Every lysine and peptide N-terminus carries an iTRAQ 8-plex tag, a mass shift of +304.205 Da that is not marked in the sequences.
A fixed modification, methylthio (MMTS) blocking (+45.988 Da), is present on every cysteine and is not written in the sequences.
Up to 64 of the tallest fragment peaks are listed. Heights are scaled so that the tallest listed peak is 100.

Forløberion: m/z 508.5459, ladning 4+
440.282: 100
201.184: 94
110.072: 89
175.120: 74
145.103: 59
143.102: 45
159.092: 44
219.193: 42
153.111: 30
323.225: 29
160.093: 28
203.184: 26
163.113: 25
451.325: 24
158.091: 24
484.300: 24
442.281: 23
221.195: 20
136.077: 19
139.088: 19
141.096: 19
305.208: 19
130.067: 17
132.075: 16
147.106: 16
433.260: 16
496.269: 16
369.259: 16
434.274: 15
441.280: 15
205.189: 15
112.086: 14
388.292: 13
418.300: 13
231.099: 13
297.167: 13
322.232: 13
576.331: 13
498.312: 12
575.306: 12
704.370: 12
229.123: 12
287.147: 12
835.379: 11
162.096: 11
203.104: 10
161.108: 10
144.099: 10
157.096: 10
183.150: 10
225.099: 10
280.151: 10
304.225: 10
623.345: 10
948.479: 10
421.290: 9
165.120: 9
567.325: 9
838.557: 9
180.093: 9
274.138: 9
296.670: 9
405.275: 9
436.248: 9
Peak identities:
112.086 immonium R-NH3
158.091 y1-NH3
175.120 y1
296.670 y4 2+
369.259 b1 2+
484.300 b3 2+
575.306 y4-NH3
835.379 y6-NH3
838.557 b2
948.479 y7-NH3
Possible identities:
#1 KTEVLMENFRR | probable, 90%
Theoretical neutral mass: 2030.1556 Da; Explained intensity: 15%; Bond coverage: 5 of 10; Protein: RuvB-like 1 (RUVBL1, Q9Y265); Location: 108-118; Protein's organism: Homo sapiens; Observed mass: 2030.154 Da; Residues whose order the peaks leave open: V4-E7, N8-R10

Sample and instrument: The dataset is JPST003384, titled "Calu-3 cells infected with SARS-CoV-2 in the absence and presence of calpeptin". Species of origin: Homo sapiens. The sample was digested using trypsin. Tandem mass spectra were obtained on TripleTOF 5600.